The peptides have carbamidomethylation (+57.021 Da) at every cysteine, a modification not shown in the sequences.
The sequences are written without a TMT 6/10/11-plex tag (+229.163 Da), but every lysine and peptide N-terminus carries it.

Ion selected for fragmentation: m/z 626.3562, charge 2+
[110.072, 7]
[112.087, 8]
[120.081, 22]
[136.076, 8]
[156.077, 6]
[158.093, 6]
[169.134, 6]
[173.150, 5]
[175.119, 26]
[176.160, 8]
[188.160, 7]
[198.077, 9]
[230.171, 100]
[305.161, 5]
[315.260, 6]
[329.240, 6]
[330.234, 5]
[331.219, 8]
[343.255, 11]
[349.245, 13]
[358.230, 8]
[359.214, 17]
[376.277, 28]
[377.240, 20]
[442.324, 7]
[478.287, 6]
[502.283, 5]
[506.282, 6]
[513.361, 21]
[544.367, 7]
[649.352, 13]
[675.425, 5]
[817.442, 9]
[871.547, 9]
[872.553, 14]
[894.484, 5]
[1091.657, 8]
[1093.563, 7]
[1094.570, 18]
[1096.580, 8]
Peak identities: 175.119 is y1, 894.484 is y8, 358.230 is b1, 502.283 is b3, 649.352 is b4, 817.442 is b6, 158.093 is y1-NH3, 305.161 is y2-NH3, 330.234 is a1, 112.087 is imm. R-NH3, 120.081 is imm. F, 230.171 is cleaved tag
What it could be:
1. QSGFPALFR (99%)
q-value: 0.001
From protein: Ribonuclease II (Synpcc7942_1546, Q31MZ3)
Location: 199-207

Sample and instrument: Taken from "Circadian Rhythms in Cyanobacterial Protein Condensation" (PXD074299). The sample was obtained from Synechococcus elongatus PCC 7942 = FACHB-805. The sample: strain: PCC 7942; time: dusk; extract: insoluble pellet fraction. Proteolysis: trypsin. Recorded with HCD fragmentation (instrument: Orbitrap Fusion Lumos).